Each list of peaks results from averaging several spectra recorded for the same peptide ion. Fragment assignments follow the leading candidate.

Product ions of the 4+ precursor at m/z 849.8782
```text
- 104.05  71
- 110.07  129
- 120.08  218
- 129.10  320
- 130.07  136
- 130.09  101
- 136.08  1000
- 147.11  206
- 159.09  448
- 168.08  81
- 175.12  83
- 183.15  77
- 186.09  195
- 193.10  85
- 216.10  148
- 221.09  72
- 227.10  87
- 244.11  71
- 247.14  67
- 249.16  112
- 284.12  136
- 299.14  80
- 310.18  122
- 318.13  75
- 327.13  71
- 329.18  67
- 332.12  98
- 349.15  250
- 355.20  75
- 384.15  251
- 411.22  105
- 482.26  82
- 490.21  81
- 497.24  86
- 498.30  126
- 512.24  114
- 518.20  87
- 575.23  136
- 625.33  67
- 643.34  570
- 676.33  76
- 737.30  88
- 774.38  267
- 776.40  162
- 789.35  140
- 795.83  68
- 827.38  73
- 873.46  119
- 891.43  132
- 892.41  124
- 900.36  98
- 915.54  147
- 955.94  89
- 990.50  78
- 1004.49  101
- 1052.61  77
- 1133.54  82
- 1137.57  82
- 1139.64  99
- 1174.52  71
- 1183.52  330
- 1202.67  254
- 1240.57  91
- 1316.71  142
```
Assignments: {"147.11": "y1 +K", "310.18": "y2 +Y", "411.22": "y3 +T", "482.26": "y4 +A", "776.40": "y6 +FF", "891.43": "y7 +D", "990.50": "y8 +V", "1137.57": "y9 +F", "955.94": "y16++", "1183.52": "y20++", "789.35": "y20+++", "186.09": "b2 +QG", "349.15": "b3 +Y", "129.10": "y1-H2O", "130.09": "y1-NH3", "1174.52": "y20-H2O++", "168.08": "b2-H2O", "332.12": "b3-NH3", "518.20": "b4-NH3", "575.23": "b5-NH3", "737.30": "b6-H2O", "193.10": "int. GY-CO", "221.09": "int. GY", "227.10": "int. PE", "244.11": "int. WG", "247.14": "int. FV", "284.12": "int. GPE", "299.14": "int. YY-CO", "327.13": "int. YY", "384.15": "int. GYY", "497.24": "int. GYYL", "110.07": "imm. H", "120.08": "imm. F", "136.08": "imm. Y", "159.09": "imm. W"}
Leading candidate: QGYWGYYLPDQDHGPEHSEFVDFFATYK
ID confidence: probable
PTMs: none; Formula: C161H206N36O47; Calculated mass: 3395.4836 Da; Explained intensity: 61%; Bonds covered: 12 of 27; Protein: Lipid A biosynthesis myristoyltransferase (lpxM, P24205); Protein positions: 200-227

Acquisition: Sample species: Escherichia coli. The fragmentation method was HCD.